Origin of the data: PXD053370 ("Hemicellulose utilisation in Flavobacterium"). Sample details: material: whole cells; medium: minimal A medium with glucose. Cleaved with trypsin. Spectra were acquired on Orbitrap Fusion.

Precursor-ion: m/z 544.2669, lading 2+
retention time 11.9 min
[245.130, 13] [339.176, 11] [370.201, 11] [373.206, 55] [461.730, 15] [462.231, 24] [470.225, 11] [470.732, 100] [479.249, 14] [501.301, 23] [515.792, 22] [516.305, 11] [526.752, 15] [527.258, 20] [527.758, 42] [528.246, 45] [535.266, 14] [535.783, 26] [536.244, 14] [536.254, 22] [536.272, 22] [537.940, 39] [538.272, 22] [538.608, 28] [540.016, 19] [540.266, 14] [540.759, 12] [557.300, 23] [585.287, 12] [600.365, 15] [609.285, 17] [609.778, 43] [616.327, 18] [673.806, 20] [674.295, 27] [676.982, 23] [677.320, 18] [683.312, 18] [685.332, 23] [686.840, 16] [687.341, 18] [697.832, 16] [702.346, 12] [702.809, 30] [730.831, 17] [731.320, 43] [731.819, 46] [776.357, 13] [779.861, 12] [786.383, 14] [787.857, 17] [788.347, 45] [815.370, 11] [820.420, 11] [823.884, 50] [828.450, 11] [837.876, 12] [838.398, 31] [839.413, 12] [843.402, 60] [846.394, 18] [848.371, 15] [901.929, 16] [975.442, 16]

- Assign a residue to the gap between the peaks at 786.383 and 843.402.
  The separation is 57.019, consistent with glycine (G) at residue mass 57.021.

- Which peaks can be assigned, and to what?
  - 685.332: y_6
- 786.383: y_7
- 843.402: y_8
- 470.732: y_9 2+
- 245.130: b_2
- 776.357: b_8
- 461.730: y_9-H2O 2+
- 535.266: parent-H2O 2+

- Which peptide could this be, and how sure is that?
  FPGTTGNTHR
Chance of being right: 0.99